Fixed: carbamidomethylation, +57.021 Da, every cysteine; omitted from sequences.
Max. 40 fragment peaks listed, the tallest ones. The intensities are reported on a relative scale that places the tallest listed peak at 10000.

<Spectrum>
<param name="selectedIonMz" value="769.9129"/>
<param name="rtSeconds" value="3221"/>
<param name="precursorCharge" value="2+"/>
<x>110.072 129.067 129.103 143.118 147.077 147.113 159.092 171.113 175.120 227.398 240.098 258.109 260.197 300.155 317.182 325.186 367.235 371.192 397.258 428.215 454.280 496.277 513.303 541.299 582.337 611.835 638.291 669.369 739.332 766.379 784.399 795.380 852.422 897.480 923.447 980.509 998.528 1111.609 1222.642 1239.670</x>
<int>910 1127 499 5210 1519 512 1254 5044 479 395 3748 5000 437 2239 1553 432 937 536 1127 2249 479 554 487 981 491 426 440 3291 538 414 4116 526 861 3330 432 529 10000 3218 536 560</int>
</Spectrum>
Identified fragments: y1 +K at 147.113 | y2 +L at 260.197 | y3 +H at 397.258 | y4 +G at 454.280 | y6 +GA at 582.337 | y7 +S at 669.369 | y8 +D at 784.399 | y9 +L at 897.480 | y10 +T at 998.528 | y11 +I at 1111.609 | y12 +Q at 1239.670 | b2 +GI at 171.113 | b3 +E at 300.155 | b4 +Q at 428.215 | b5 +I at 541.299 | y1-H2O at 129.103 | y8-H2O at 766.379 | y10-H2O at 980.509 | y12-NH3 at 1222.642 | a2 at 143.118 | a5 at 513.303 | internal GA at 129.067 | internal EQ-H2O at 240.098 | internal EQ at 258.109 | internal IEQ at 371.192 | immonium H at 110.072
Call: GIEQITLDSGAGHLK
Match probability: 0.99
Could also be: none
PTMs: none
Molecular formula: C66H111N19O23
Monoisotopic mass: 1537.8100 Da
Intensity explained: 85%
From protein: Argininosuccinate synthase (argG, A1AZB7)
Location: 293-307
Species: Paracoccus denitrificans
Neutral mass: 1537.811 Da
Stretches of unproven order: G1-I2, G10-A11

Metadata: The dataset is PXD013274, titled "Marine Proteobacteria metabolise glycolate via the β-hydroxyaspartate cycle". The sample derives from Paracoccus denitrificans PD1222. Sample details: strain: PD1222; material: cells; time: mid-exponential phase; extract: SDS lysate, tryptic peptides (SP3). Proteins were cut into peptides with trypsin. MS instrument: Q Exactive.